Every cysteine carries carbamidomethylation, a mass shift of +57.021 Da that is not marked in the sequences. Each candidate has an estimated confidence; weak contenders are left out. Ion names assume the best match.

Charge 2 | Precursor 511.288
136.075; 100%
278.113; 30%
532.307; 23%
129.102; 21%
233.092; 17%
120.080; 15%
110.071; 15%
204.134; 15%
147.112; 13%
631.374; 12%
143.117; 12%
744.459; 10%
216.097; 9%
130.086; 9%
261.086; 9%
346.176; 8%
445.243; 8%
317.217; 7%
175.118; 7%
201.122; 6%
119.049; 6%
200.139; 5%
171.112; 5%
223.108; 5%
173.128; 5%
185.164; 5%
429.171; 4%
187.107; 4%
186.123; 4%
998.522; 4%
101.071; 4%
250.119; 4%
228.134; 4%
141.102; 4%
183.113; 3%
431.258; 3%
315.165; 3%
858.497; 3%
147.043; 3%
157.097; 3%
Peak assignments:
129.10 y1-H2O
130.09 y1-NH3
136.08 imm(Y)
143.12 LG-CO internal
147.11 y1
171.11 LG internal
173.13 VT-CO internal
183.11 VT-H2O internal
186.12 y2-H2O
187.11 y2-NH3
200.14 NL-CO internal
201.12 VT internal
204.13 y2
216.10 TN internal
228.13 NL internal
250.12 a2
261.09 b2-NH3
278.11 b2
315.17 VTN internal
317.22 y3
431.26 y4
532.31 y5
631.37 y6
744.46 y7
858.50 y8
Rank 1: YNLVTNLGK
Match confidence: 99%
Other candidates: -
Modifications: none
Chemical formula: C46H76N12O14
Backbone bonds with an ion: 8 of 8
Neutral mass: 1020.561 Da
Stretches of unproven order: none

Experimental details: Digestion: trypsin. Spectra from Q Exactive. The peak lists were processed by MaxQuant, which moves fragments of known charge to their 1+ m/z.